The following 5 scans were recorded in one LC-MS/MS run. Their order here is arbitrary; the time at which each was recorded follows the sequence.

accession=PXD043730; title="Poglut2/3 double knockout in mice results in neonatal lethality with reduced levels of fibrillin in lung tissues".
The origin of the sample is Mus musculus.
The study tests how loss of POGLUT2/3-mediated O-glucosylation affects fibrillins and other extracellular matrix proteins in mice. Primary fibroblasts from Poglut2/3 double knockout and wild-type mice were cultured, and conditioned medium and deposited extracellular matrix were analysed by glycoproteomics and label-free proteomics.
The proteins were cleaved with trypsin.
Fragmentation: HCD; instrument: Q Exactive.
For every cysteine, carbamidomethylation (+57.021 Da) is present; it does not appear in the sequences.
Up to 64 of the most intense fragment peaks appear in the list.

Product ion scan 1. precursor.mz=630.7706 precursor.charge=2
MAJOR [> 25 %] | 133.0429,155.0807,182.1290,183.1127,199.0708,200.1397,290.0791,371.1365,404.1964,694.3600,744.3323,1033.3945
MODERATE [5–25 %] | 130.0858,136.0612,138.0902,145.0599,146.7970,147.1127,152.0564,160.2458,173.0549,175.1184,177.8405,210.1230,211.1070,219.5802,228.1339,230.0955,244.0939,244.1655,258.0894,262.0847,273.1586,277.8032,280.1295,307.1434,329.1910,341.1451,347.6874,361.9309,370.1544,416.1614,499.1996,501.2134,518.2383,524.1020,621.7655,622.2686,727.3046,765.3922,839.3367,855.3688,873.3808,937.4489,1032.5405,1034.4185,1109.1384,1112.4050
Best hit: QVCEPENPCK
How sure: 0.99
Identified fragments: 147.1127 [y1], 307.1434 [y2], 404.1964 [y3], 518.2383 [y4], 744.3323 [y6], 873.3808 [y7], 228.1339 [b2], 130.0858 [y1-NH3], 501.2134 [y4-NH3], 727.3046 [y6-NH3], 855.3688 [y7-H2O], 210.1230 [b2-H2O], 211.1070 [b2-NH3], 370.1544 [b3-H2O], 371.1365 [b3-NH3], 499.1996 [b4-H2O], 839.3367 [b7-H2O], 200.1397 [a2], 621.7655 [p-H2O^2], 230.0955 [int PC-CO], 244.0939 [int EN], 258.0894 [int PC], 262.0847 [int CE-CO], 290.0791 [int CE], 341.1451 [int PEN], 133.0429 [C(cam) immonium], 622.2686 [p-H2O^2 13C]
Recorded at 20.9 min

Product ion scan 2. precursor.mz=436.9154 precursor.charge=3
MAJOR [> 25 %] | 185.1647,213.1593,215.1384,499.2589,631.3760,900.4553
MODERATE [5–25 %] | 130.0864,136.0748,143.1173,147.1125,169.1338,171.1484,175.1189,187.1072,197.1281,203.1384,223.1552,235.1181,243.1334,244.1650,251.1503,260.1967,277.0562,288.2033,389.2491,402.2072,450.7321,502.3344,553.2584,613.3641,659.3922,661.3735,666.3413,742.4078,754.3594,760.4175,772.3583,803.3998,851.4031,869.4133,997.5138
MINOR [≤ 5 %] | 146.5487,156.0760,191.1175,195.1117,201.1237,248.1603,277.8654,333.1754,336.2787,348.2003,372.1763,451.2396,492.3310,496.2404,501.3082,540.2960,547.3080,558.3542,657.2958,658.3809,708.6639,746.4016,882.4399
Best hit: IVVPPHLGYGEK
How sure: 0.99
Identified fragments: 147.1125 [y1], 333.1754 [y3], 496.2404 [y4], 553.2584 [y5], 666.3413 [y6], 803.3998 [y7], 402.2072 [y7^2], 900.4553 [y8], 450.7321 [y8^2], 997.5138 [y9], 499.2589 [y9^2], 213.1593 [b2], 130.0864 [y1-NH3], 882.4399 [y8-H2O], 185.1647 [a2], 169.1338 [int VP-CO], 195.1117 [int PP], 197.1281 [int VP], 223.1552 [int HL-CO], 235.1181 [int PH], 251.1503 [int HL], 348.2003 [int PHL], 136.0748 [Y immonium]
Recorded at 33.2 min

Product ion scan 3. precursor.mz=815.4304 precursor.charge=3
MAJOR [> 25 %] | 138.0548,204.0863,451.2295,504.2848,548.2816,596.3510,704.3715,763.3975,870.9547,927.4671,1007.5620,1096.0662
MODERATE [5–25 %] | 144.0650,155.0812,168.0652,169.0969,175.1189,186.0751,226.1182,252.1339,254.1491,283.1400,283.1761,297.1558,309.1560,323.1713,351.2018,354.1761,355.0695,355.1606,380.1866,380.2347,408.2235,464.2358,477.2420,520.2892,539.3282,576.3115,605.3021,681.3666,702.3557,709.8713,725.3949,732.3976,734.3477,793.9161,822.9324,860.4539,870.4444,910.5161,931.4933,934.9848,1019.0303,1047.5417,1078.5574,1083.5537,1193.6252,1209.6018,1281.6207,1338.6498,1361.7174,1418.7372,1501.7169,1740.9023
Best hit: VGPPGPAGAPGPAGPAGEPGKEGPPGLR
How sure: 0.99
Identified fragments: 175.1189 [y1], 539.3282 [y5], 596.3510 [y6], 725.3949 [y7], 910.5161 [y9], 1007.5620 [y10], 504.2848 [y10^2], 1193.6252 [y12], 1361.7174 [y14], 681.3666 [y14^2], 1418.7372 [y15], 709.8713 [y15^2], 793.9161 [y17^2], 1740.9023 [y19], 870.9547 [y19^2], 934.9848 [y21^2], 1019.0303 [y23^2], 1047.5417 [y24^2], 1096.0662 [y25^2], 763.3975 [y26^3], 254.1491 [b3], 351.2018 [b4], 408.2235 [b5], 576.3115 [b7], 704.3715 [b9], 1083.5537 [b14], 155.0812 [int GP], 169.0969 [int PA], 226.1182 [int GPA], 252.1339 [int GPP], 283.1400 [int GPAG], 283.1761 [int PGK], 297.1558 [int PAGA], 309.1560 [int GPPG], 323.1713 [int PGPA], 355.1606 [int PAGE], 451.2295 [int PGPAGA], 477.2420 [int PPGPAG]
Recorded at 36.4 min

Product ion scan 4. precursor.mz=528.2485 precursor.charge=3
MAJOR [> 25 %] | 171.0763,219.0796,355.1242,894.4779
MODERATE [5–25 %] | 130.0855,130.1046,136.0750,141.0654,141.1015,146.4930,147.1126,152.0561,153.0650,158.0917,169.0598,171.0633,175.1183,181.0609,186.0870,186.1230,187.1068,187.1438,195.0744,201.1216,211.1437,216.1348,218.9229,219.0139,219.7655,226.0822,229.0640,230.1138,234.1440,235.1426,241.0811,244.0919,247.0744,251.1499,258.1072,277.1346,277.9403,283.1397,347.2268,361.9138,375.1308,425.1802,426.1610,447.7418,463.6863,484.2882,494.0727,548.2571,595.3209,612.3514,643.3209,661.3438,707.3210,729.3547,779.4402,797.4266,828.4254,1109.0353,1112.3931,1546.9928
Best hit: DMQENAPGQQHLSK
How sure: 0.99
Identified fragments: 147.1126 [y1], 234.1440 [y2], 347.2268 [y3], 484.2882 [y4], 612.3514 [y5], 797.4266 [y7], 894.4779 [y8], 447.7418 [y8^2], 247.0744 [b2], 375.1308 [b3], 130.0855 [y1-NH3], 216.1348 [y2-H2O], 595.3209 [y5-NH3], 229.0640 [b2-H2O], 219.0796 [a2], 283.1397 [int NAP], 548.2571 [int PGQQH], 661.3438 [int PGQQHL]
Recorded at 21.5 min

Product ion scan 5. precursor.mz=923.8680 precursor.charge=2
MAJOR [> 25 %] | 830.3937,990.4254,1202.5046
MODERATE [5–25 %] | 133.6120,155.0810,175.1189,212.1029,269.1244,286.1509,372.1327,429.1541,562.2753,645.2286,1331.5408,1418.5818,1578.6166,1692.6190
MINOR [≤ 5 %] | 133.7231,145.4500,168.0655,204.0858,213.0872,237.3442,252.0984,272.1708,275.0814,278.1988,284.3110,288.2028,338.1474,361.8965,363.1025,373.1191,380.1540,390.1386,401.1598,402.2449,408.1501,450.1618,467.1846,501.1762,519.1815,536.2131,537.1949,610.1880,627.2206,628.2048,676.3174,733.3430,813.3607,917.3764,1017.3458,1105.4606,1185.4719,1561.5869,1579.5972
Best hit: GPNCSEPDCPGNCNLR
How sure: 0.99
Identified fragments: 175.1189 [y1], 288.2028 [y2], 402.2449 [y3], 562.2753 [y4], 676.3174 [y5], 733.3430 [y6], 830.3937 [y7], 990.4254 [y8], 1105.4606 [y9], 1202.5046 [y10], 1331.5408 [y11], 1418.5818 [y12], 1578.6166 [y13], 155.0810 [b2], 269.1244 [b3], 429.1541 [b4], 645.2286 [b6], 1017.3458 [b9], 813.3607 [y7-NH3], 1185.4719 [y10-NH3], 1561.5869 [y13-NH3], 252.0984 [b3-NH3], 627.2206 [b6-H2O], 628.2048 [b6-NH3], 401.1598 [a4], 212.1029 [int PN], 213.0872 [int PD], 275.0814 [int NC], 372.1327 [int PNC], 373.1191 [int PDC]
Recorded at 25.5 min